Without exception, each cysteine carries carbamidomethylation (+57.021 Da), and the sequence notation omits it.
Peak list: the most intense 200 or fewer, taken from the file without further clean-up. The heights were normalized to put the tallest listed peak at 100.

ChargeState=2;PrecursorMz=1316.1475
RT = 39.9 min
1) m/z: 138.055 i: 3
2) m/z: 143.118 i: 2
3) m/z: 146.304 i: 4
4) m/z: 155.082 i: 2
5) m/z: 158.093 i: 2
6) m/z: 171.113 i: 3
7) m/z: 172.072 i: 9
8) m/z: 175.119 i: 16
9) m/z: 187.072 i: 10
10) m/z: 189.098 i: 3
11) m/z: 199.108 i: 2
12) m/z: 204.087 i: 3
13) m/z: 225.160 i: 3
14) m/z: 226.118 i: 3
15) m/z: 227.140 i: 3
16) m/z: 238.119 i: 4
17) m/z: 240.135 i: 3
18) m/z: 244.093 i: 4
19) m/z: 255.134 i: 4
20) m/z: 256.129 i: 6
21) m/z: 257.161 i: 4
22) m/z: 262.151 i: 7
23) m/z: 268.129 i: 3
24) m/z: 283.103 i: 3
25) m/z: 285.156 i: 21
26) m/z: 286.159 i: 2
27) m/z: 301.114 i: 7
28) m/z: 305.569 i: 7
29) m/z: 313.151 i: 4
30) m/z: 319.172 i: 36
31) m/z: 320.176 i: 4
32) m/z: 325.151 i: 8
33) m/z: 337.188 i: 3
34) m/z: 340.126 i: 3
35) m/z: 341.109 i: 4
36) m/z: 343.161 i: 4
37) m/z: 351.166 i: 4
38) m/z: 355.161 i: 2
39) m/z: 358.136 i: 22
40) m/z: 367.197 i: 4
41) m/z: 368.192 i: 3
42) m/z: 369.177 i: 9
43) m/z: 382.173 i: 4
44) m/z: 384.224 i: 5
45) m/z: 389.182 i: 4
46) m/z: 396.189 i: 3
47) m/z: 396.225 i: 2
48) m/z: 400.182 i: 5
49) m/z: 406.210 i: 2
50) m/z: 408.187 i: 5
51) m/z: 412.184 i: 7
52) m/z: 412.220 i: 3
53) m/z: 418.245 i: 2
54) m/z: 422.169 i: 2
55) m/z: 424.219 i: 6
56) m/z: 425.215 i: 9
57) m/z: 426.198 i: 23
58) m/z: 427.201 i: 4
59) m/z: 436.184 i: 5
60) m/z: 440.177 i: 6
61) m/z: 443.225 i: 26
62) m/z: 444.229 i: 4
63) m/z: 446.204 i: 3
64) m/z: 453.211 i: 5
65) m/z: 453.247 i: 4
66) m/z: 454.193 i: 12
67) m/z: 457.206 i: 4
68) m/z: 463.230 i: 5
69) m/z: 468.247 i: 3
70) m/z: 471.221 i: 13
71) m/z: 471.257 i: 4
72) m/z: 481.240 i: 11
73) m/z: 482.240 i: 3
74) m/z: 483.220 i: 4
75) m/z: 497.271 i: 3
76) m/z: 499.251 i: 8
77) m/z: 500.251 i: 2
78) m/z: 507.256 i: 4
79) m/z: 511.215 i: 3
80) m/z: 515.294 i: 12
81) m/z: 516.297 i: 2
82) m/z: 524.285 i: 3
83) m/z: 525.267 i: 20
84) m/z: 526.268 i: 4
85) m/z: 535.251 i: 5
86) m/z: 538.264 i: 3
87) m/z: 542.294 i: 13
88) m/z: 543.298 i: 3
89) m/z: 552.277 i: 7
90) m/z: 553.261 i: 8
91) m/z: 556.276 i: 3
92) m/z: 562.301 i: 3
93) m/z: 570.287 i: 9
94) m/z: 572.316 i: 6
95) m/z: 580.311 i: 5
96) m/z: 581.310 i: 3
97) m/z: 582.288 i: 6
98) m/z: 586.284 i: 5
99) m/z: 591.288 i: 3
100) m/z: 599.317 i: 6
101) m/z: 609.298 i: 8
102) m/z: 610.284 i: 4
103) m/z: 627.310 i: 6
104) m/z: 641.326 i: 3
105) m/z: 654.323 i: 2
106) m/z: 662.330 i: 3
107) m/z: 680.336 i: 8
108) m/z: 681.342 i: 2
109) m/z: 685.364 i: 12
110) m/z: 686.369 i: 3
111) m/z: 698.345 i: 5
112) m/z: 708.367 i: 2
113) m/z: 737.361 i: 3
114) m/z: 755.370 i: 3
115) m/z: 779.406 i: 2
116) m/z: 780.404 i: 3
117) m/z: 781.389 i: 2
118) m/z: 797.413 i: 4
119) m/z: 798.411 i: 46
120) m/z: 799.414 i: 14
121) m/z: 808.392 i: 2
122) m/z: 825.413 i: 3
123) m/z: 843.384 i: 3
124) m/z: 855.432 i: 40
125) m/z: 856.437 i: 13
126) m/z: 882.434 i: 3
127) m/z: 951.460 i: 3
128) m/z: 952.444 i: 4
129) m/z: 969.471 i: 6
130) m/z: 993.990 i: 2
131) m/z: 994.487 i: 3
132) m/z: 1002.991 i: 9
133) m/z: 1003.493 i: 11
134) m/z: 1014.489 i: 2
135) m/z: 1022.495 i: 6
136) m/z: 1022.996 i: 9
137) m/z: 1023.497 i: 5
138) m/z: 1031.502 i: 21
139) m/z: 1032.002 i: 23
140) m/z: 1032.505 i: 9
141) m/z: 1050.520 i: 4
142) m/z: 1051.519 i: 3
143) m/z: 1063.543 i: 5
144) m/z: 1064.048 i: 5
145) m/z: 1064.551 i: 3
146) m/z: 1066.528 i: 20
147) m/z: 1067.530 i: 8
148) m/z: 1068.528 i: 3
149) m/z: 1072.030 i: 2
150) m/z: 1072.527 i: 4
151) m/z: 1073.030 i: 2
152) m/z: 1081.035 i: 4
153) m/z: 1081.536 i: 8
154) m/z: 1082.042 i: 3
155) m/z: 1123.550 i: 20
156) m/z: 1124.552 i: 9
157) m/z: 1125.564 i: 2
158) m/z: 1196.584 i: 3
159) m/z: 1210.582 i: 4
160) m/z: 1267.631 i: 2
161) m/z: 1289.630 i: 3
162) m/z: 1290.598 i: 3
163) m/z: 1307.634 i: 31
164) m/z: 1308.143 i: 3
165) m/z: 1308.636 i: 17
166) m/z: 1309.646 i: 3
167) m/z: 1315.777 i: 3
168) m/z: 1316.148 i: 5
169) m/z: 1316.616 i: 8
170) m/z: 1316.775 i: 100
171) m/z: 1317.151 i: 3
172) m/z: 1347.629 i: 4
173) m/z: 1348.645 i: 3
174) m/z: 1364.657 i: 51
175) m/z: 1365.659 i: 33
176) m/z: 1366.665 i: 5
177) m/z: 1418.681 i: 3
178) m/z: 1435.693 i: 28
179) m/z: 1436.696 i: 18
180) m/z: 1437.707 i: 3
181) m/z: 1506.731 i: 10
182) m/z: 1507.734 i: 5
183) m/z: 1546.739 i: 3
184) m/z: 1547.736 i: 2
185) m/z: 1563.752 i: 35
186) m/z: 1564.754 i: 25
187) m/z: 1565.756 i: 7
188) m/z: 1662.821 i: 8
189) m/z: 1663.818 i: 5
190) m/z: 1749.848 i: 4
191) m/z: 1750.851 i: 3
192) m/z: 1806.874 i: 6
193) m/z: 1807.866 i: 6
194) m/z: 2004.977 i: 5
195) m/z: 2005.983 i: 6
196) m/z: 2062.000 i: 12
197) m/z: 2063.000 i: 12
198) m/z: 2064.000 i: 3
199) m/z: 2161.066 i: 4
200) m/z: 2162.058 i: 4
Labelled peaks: 175.119 y1 +R, 262.151 y2 +S, 319.172 y3 +G, 418.245 y4 +V, 515.294 y5 +P, 572.316 y6 +G, 685.364 y7 +P[Oxidation], 798.411 y8 +P[Oxidation], 855.432 y9 +G, 1066.528 y11 +PN, 1123.550 y12 +G, 1210.582 y13 +S, 1307.634 y14 +P, 1364.657 y15 +G, 1435.693 y16 +A, 1506.731 y17 +A, 1563.752 y18 +G, 1749.848 y20 +SV, 1806.874 y21 +G, 2004.977 y23 +PT, 1002.991 y23++, 2062.000 y24 +G, 1031.502 y24++, 2161.066 y25 +V, 1081.035 y25++, 187.072 b2 +GE, 301.114 b3 +N, 358.136 b4 +G, 471.221 b5 +I, 570.287 b6 +V, 627.310 b7 +G, 825.413 b9 +PT, 882.434 b10 +G, 969.471 b11 +S, 1196.584 b14 +VGA, 1267.631 b15 +A, 1662.821 b20, 158.093 y1-NH3, 780.404 y8-H2O, 781.389 y8-NH3, 1289.630 y14-H2O, 1290.598 y14-NH3, 1347.629 y15-NH3, 1546.739 y18-NH3, 993.990 y23-H2O++, 1022.495 y24-H2O++, 1022.996 y24-NH3++, 1072.030 y25-H2O++, 1072.527 y25-NH3++, 283.103 b3-H2O, 340.126 b4-H2O, 341.109 b4-NH3, 453.211 b5-H2O, 454.193 b5-NH3, 552.277 b6-H2O, 553.261 b6-NH3, 609.298 b7-H2O, 610.284 b7-NH3, 951.460 b11-H2O, 952.444 b11-NH3, 1050.520 b12-H2O, 443.225 a5, 542.294 a6, 599.317 a7, 797.413 a9, 1316.148 precursor++, 143.118 int. GI-CO, 155.082 int. GP, 171.113 int. GI, 172.072 int. NG, 199.108 int. PT, 226.118 int. AGP, 238.119 int. GPT-H2O, 244.093 int. EN, 256.129 int. GPT, 268.129 int. P[Oxidation]GP, 285.156 int. NGI, 313.151 int. GPTG, 343.161 int. PTGS, 367.197 int. P[Oxidation]GPV, 382.173 int. PNGP[Oxidation], 384.224 int. NGIV, 424.219 int. P[Oxidation]GPVG, 499.251 int. PTGSVG, 286.159 int. NGI isotope, 320.176 y3 isotope, 444.229 a5 isotope, 500.251 int. PTGSVG isotope, 516.297 y5 isotope, 543.298 a6 isotope, 686.369 y7 isotope, 799.414 y8 isotope, 856.437 y9 isotope, 994.487 y23-H2O++ isotope, 1003.493 y23++ isotope, 1023.497 y24-NH3++ isotope, 1032.002 y24++ isotope, 1032.505 y24++ 2nd isotope, 1051.519 b12-H2O isotope, 1067.530 y11 isotope, 1068.528 y11 2nd isotope, 1073.030 y25-NH3++ isotope, 1081.536 y25++ isotope, 1082.042 y25++ 2nd isotope, 1124.552 y12 isotope, 1125.564 y12 2nd isotope, 1308.636 y14 isotope, 1309.646 y14 2nd isotope, 1365.659 y15 isotope, 1366.665 y15 2nd isotope, 1436.696 y16 isotope, 1437.707 y16 2nd isotope, 1507.734 y17 isotope, 1547.736 y18-NH3 isotope, 1564.754 y18 isotope, 1565.756 y18 2nd isotope, 1663.818 b20 isotope, 1750.851 y20 isotope, 1807.866 y21 isotope, 2005.983 y23 isotope, 2063.000 y24 isotope, 2064.000 y24 2nd isotope, 2162.058 y25 isotope
Proposed peptide: GENGIVGPTGSVGAAGPSGPNGP[Oxidation]P[Oxidation]GPVGSR
Confidence: highly likely
Also possible: nothing close
Modified residues: oxidation on P23 and oxidation on P24
Elemental formula: C109H175N35O41
Calculated monoisotopic mass: 2630.2685 Da
Explained intensity: 71%
Protein's organism: Mus musculus
Observed mass: 2630.280 Da
Stretches of unproven order: G1-E2, P8-T9

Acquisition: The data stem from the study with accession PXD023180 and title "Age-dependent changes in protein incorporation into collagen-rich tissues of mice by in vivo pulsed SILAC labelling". Sampled organism(s): Mus musculus. Sample conditions: treatment: pulsed SILAC heavy lysine diet. Proteolytic enzyme: trypsin. Frag. method: HCD.